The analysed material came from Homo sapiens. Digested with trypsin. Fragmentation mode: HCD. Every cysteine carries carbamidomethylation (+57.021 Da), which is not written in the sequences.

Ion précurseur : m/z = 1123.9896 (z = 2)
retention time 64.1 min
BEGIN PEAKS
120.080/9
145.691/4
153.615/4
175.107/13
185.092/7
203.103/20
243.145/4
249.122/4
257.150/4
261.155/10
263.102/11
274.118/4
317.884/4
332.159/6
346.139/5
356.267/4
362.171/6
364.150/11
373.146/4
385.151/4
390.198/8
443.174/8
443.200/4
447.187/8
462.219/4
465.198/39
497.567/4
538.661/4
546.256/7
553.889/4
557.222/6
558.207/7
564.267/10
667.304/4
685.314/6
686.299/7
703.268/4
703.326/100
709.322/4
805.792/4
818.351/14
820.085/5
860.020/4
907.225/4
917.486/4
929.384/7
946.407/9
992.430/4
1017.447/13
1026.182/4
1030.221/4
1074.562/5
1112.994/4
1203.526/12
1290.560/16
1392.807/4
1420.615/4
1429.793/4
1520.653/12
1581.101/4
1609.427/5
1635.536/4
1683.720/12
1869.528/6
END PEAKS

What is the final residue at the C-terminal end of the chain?
Lysine, K.

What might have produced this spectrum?
TTFDVYTESWAQDPSQ(deam)ENK
Confidence: almost certain, 98%

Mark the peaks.
261.155	y2
390.198	y3
703.326	y6
818.351	y7
946.407	y8
1017.447	y9
1203.526	y10
1290.560	y11
1520.653	y13
1683.720	y14
203.103	b2
465.198	b4
564.267	b5
243.145	y2-H2O
685.314	y6-H2O
686.299	y6-NH3
929.384	y8-NH3
185.092	b2-H2O
332.159	b3-H2O
447.187	b4-H2O
546.256	b5-H2O
709.322	b6-H2O
175.107	a2
249.122	internal TF
263.102	internal FD
274.118	internal SW
346.139	internal TFD-H2O
362.171	internal FDV
364.150	internal TFD
443.174	internal PSQ(deam)E
557.222	internal PSQ(deam)EN
120.080	immonium F

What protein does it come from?
Bile salt-activated lipase (CEL, P19835), residues 382 to 400.

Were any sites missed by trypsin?
No missed sites.